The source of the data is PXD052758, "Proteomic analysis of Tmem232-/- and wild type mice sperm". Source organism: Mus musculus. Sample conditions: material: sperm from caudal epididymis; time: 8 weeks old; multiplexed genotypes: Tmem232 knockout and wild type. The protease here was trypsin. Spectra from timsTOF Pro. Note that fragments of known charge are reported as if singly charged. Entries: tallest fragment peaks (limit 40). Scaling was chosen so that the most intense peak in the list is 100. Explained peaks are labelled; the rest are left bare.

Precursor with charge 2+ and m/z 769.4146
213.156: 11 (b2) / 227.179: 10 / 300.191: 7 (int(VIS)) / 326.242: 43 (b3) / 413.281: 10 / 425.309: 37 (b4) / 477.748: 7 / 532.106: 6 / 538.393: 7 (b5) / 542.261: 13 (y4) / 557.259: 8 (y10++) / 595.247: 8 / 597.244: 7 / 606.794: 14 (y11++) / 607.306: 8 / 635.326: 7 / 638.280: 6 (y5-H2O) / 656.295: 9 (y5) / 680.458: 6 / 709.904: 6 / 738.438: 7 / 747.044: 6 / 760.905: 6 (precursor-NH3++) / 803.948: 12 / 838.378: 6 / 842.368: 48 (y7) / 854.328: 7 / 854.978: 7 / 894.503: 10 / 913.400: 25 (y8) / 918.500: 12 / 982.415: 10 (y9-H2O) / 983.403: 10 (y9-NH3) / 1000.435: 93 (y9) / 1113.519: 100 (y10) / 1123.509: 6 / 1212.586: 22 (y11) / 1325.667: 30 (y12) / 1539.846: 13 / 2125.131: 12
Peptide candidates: {"VIIVISAGENHEEK": "99%"}
Mods: none; Formula: C67H112N18O23; Mass error: -0.1 ppm; Protein: Collagen alpha-5(VI) chain (Col6a5, A6H584); Location: 2113-2126; Protein's organism: Mus musculus; Order taken from the database: V1-I2, G8-E9, H11-K14